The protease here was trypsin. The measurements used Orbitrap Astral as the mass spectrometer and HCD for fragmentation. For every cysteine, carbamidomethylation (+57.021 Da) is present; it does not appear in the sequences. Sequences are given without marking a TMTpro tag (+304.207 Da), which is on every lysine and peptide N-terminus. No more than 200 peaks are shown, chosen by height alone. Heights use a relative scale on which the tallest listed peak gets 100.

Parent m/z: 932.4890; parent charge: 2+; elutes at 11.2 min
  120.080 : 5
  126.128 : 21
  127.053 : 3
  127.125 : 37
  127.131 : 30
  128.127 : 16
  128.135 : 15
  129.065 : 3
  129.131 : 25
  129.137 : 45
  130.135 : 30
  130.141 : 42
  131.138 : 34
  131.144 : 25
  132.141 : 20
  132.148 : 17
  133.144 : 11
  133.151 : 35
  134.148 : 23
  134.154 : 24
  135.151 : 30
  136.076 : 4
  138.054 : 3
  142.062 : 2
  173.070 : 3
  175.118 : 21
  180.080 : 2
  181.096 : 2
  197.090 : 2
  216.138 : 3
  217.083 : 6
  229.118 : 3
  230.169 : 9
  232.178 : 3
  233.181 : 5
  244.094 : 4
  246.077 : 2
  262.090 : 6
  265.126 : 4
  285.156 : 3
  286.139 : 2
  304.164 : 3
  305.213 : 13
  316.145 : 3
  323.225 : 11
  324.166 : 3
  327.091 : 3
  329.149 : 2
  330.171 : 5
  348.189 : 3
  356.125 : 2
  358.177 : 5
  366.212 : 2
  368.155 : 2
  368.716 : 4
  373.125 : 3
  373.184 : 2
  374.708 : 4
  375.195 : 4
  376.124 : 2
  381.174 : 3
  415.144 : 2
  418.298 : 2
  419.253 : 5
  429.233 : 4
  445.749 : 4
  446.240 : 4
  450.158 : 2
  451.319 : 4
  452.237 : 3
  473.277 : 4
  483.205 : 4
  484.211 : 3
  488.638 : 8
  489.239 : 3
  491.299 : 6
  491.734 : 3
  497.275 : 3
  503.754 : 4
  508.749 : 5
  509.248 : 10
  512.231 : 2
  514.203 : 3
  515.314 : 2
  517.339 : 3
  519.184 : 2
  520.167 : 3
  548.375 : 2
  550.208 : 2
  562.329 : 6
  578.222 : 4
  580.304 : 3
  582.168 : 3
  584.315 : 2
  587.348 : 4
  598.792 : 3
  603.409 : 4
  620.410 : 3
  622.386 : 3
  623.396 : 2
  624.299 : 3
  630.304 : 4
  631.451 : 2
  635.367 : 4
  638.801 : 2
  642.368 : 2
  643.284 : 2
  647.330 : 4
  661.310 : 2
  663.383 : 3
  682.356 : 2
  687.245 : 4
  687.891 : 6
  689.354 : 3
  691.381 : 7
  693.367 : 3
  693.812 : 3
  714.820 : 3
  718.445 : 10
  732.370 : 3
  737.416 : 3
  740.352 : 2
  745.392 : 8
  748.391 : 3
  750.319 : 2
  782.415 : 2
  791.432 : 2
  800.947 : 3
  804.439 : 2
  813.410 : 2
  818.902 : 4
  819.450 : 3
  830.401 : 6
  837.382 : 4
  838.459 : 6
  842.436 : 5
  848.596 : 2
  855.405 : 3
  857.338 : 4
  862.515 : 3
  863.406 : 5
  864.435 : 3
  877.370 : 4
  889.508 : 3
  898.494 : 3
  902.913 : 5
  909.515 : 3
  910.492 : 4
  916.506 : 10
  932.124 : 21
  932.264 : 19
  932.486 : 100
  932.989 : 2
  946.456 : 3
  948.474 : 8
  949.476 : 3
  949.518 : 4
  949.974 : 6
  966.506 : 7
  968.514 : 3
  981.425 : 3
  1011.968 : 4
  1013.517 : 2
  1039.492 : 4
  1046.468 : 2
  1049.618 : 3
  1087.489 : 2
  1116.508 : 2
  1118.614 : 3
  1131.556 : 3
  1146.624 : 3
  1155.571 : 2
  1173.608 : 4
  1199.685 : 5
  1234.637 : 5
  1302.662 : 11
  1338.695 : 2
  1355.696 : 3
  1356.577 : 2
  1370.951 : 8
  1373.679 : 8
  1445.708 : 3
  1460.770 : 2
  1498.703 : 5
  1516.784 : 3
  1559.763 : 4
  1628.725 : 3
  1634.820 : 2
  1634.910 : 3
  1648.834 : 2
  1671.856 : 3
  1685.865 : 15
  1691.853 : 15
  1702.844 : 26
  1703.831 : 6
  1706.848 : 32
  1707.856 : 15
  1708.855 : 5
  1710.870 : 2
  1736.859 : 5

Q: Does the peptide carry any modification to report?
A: Negative.

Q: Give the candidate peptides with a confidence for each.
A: WAEGAESLEVLAER
Chance of being right: 0.99

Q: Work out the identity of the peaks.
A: 126.128 reporter, 127.125 reporter, 127.131 reporter, 128.127 reporter, 128.135 reporter, 129.131 reporter, 129.137 reporter, 130.135 reporter, 130.141 reporter, 131.138 reporter, 131.144 reporter, 132.141 reporter, 132.148 reporter, 133.144 reporter, 133.151 reporter, 134.148 reporter, 134.154 reporter, 135.151 reporter, 175.118 y1, 304.164 y2, 305.213 whole tag, 358.177 y3-NH3, 375.195 y3, 491.299 b1, 562.329 b2, 587.348 y5, 663.383 a3, 691.381 b3, 748.391 b4, 898.494 y8-H2O, 916.506 y8, 932.486 p++, 932.989 p++ M+1, 948.474 b6, 949.476 b6 M+1, 1173.608 y11, 1302.662 y12, 1355.696 y13-H2O, 1373.679 y13, 1671.856 b13-H2O

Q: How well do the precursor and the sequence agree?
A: The mass error is -3.5 ppm, as the calculated m/z is 932.4922.

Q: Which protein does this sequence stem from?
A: [F-actin]-monooxygenase MICAL1 (MICAL1, Q8TDZ2), residues 423 to 436.

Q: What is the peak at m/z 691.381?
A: The ion observed at m/z 691.381 is b3. It represents the first 3 residues (WAE), charge 1+.